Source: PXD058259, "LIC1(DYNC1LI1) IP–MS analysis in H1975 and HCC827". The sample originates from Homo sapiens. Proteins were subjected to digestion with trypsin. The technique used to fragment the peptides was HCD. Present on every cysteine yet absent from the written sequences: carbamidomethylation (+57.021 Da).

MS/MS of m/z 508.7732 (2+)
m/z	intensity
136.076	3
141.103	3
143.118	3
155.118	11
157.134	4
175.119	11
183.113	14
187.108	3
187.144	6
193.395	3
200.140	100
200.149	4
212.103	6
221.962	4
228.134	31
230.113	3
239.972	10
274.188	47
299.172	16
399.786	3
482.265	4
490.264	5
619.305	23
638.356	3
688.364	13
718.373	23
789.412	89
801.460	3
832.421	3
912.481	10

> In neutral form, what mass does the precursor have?
1015.532 Da, where the mass equals 2 times (m/z − 1.00728).

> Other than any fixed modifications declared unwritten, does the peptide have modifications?
No, nothing to report.

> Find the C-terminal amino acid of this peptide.
Arginine, written R.

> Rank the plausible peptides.
NIAVETDVR, confident

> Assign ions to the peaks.
y(1)	175.12
a(2)	200.14
b(2)	228.13
y(2)	274.19
b(3)	299.17
y(4)	490.26
y(5)	619.31
y(6)	718.37
y(7)	789.41

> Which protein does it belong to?
Ashwin (C2orf49, Q9BVC5), residues 35 to 43.

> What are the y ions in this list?
y1, y2, y4, y5, y6 and y7.